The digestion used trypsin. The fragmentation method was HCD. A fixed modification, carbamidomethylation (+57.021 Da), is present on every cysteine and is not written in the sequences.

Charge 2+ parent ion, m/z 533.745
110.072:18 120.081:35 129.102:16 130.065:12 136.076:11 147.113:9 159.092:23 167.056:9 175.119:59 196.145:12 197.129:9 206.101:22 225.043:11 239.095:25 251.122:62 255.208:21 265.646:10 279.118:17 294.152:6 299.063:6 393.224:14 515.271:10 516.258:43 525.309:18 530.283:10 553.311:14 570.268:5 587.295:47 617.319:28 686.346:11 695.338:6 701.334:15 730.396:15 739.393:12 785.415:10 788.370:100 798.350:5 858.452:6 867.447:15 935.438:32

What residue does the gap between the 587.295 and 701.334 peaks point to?
The gap comes to 114.039. The residue that fits is asparagine (N), residue mass 114.043.

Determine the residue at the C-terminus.
That is arginine (R).

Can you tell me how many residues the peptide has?
Residues: 8.

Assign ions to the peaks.
788.37 -> y6 | 251.12 -> a2 | 175.12 -> y1 | 587.30 -> y4 | 120.08 -> immonium F | 935.44 -> y7 | 159.09 -> immonium W | 279.12 -> b2 | 701.33 -> y5 | 294.15 -> y4++ | 570.27 -> y4-NH3

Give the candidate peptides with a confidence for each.
1. MFSNPWER: 99%

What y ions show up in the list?
y1, y4, y5, y6 and y7.

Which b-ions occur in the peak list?
b2.